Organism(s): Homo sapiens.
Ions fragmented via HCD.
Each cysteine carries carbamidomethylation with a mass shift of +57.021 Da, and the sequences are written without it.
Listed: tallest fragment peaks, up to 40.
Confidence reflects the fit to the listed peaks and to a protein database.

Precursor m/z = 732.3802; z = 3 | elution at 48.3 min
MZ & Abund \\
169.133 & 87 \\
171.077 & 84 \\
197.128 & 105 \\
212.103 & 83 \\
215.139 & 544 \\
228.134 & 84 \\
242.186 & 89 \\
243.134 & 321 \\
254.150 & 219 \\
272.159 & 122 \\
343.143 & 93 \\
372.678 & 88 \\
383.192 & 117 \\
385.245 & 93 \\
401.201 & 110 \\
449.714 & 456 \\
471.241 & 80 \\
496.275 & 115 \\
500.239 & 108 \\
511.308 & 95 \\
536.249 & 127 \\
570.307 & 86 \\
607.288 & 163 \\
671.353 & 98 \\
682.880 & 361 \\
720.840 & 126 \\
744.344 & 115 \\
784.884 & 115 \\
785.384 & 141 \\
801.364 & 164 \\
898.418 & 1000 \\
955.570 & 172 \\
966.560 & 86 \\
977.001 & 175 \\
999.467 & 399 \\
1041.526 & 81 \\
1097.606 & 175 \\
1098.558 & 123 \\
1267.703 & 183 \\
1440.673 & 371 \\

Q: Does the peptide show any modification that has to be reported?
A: No modifications to list.

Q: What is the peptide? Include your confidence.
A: LEGTLLKPNMVTPGHACTQK, 99%

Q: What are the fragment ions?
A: internal-PN at 212.103; a2 at 215.139; internal-LK at 242.186; b2 at 243.134; a3 at 272.159; internal-PNM at 343.143; y6(2+) at 372.678; b4-H2O at 383.192; internal-GTLL at 385.245; b4 at 401.201; y8(2+) at 449.714; internal-KPNM at 471.241; b5-H2O at 496.275; y9(2+) at 500.239; y4 at 536.249; y5 at 607.288; y13(2+) at 720.840; y6 at 744.344; y14(2+) at 784.884; y14(2+)+i at 785.384; y7 at 801.364; y8 at 898.418; b9 at 966.560; y18(2+) at 977.001; y9 at 999.467; y19(2+) at 1041.526; b10 at 1097.606; y13 at 1440.673

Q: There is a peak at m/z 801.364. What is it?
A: The ion observed at m/z 801.364 is y7. It represents the last 7 residues (GHACTQK), charge 1+.

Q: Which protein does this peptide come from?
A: Fructose-bisphosphate aldolase A (ALDOA, P04075), residues 224 to 243.

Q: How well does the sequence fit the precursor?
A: With a calculated m/z of 732.3819, the error comes to -2.3 ppm.

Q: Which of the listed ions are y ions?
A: y4, y5, y6, y7, y8, y9, y13, y14, y18 and y19.